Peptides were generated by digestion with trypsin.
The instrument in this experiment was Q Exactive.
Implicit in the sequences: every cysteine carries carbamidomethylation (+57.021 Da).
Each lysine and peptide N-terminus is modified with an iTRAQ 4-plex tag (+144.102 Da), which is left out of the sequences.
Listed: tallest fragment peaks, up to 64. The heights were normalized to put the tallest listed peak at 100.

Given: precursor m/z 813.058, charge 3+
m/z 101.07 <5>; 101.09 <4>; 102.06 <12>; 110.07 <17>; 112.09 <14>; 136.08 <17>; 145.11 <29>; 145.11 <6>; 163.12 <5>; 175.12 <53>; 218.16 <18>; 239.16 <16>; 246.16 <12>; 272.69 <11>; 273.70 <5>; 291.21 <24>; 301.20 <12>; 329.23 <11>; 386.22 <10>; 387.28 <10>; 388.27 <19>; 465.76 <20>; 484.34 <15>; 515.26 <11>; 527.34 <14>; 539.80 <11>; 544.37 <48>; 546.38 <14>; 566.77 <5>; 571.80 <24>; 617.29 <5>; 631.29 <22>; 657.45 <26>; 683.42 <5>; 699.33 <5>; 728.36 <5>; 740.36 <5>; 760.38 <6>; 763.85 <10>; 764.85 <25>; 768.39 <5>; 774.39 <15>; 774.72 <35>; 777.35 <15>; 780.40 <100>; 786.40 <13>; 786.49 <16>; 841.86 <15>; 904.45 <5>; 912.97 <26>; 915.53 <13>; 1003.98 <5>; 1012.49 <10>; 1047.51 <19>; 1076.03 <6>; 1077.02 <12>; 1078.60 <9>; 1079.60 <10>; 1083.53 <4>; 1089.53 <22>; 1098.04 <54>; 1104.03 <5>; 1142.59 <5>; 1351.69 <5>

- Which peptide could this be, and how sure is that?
  TAS(ph)ETRSEGSEYEEIPKR
Confidence in the match: 0.85
Also possible: TASETRS(ph)EGSEYEEIPKR (0.05); TASET(ph)RSEGSEYEEIPKR (0.05)
The doubt is over which residue is modified.

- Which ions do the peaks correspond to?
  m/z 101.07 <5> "unknown"; 101.09 <4> "unknown"; 102.06 <12> "immonium E"; 110.07 <17> "unknown"; 112.09 <14> "immonium R-NH3"; 136.08 <17> "immonium Y"; 145.11 <29> "cleaved tag"; 145.11 <6> "unknown"; 163.12 <5> "unknown"; 175.12 <53> "y1+"; 218.16 <18> "a1+"; 239.16 <16> "unknown"; 246.16 <12> "b1+"; 272.69 <11> "y3++"; 273.70 <5> "unknown"; 291.21 <24> "unknown"; 301.20 <12> "unknown"; 329.23 <11> "y4++"; 386.22 <10> "b3-H3PO4+"; 387.28 <10> "unknown"; 388.27 <19> "unknown"; 465.76 <20> "unknown"; 484.34 <15> "unknown"; 515.26 <11> "b4-H3PO4+"; 527.34 <14> "y3-NH3+"; 539.80 <11> "y7++"; 544.37 <48> "y3+"; 546.38 <14> "unknown"; 566.77 <5> "b10-H3PO4++"; 571.80 <24> "unknown"; 617.29 <5> "unknown"; 631.29 <22> "b11-H3PO4++"; 657.45 <26> "y4+"; 683.42 <5> "unknown"; 699.33 <5> "unknown"; 728.36 <5> "unknown"; 740.36 <5> "unknown"; 760.38 <6> "unknown"; 763.85 <10> "unknown"; 764.85 <25> "unknown"; 768.39 <5> "unknown"; 774.39 <15> "unknown"; 774.72 <35> "unknown"; 777.35 <15> "b13-H3PO4++"; 780.40 <100> "precursor-H3PO4+++"; 786.40 <13> "unknown"; 786.49 <16> "y5+"; 841.86 <15> "b14-H3PO4++"; 904.45 <5> "y14-NH3++"; 912.97 <26> "y14++"; 915.53 <13> "y6+"; 1003.98 <5> "unknown"; 1012.49 <10> "unknown"; 1047.51 <19> "y17-H3PO4++"; 1076.03 <6> "unknown"; 1077.02 <12> "unknown"; 1078.60 <9> "y7+"; 1079.60 <10> "y7+ iso1"; 1083.53 <4> "unknown"; 1089.53 <22> "unknown"; 1098.04 <54> "unknown"; 1104.03 <5> "unknown"; 1142.59 <5> "unknown"; 1351.69 <5> "y10+"

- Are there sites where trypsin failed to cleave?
  2 left uncut: after R6 and K17.

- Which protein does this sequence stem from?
  Protein PRRC2A (Prrc2a, Q7TSC1), residues 1081 to 1098.